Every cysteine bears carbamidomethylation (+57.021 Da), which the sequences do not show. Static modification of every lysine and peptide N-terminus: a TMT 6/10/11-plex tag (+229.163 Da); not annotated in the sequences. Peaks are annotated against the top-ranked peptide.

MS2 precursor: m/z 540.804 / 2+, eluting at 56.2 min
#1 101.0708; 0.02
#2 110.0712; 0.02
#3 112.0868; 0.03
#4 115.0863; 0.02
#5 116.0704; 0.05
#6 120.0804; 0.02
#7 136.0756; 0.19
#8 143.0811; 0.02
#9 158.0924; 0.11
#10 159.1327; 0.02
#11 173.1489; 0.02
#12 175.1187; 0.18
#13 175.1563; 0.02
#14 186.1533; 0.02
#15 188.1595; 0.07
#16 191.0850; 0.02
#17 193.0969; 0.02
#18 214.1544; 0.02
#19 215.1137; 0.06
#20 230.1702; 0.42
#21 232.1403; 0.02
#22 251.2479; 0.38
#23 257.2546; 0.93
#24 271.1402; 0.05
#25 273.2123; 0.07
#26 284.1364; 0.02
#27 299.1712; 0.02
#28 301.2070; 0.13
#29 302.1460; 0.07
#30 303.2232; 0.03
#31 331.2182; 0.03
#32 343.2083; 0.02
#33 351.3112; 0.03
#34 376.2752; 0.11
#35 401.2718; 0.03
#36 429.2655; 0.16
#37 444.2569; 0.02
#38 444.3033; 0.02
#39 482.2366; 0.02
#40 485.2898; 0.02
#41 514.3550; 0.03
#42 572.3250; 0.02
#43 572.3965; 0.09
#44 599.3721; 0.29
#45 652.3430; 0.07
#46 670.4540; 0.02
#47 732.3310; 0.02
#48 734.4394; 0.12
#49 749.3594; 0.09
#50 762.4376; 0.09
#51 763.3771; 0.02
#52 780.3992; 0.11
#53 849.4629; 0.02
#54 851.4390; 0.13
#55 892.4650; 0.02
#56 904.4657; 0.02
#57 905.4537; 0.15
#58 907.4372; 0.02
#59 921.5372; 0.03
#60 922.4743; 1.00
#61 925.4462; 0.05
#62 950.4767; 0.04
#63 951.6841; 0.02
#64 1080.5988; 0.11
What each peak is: 101.0708 -> imm. Q, 112.0868 -> imm. R-NH3, 136.0756 -> imm. Y, 158.0924 -> y1-NH3, 175.1187 -> y1, 215.1137 -> y2-NH3, 230.1702 -> tag ion, 232.1403 -> y2, 273.2123 -> a1, 299.1712 -> int. QLG, 301.2070 -> b1, 302.1460 -> y3-NH3, 401.2718 -> a2, 429.2655 -> b2, 482.2366 -> y4, 514.3550 -> a3, 599.3721 -> b4, 652.3430 -> y6, 734.4394 -> a5, 762.4376 -> b5, 763.3771 -> y7-NH3, 780.3992 -> y7, 849.4629 -> b6, 1080.5988 -> precursor
Hits:
* AQLGYSGR | high
PTMs: only the fixed ones
Monoisotopic mass: 1079.5926 Da
Share of listed intensity explained: 39%
Cleavages seen: 6 of 7
From protein: H-type lectin domain-containing protein (MGAL_10B088974, A0A8B6FPG5)
Protein positions: 164-171
Measured neutral mass: 1079.593 Da
Specificity: one end was not made by the enzyme

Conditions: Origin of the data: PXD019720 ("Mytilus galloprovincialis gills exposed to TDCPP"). Sample: Mytilus galloprovincialis. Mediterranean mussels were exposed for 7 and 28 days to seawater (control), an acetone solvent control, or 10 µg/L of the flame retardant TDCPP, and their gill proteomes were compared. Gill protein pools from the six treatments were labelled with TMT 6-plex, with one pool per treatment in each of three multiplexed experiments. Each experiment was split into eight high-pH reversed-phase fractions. The sample: run type: fraction series; material: gills; mixed conditions: control, solvent control (acetone) and TDCPP 10 µg/L at 7 and 28 days; extract: high pH reversed-phase peptide fraction; fraction: fraction 4. enzyme=trypsin. Data acquired on LTQ Orbitrap Elite.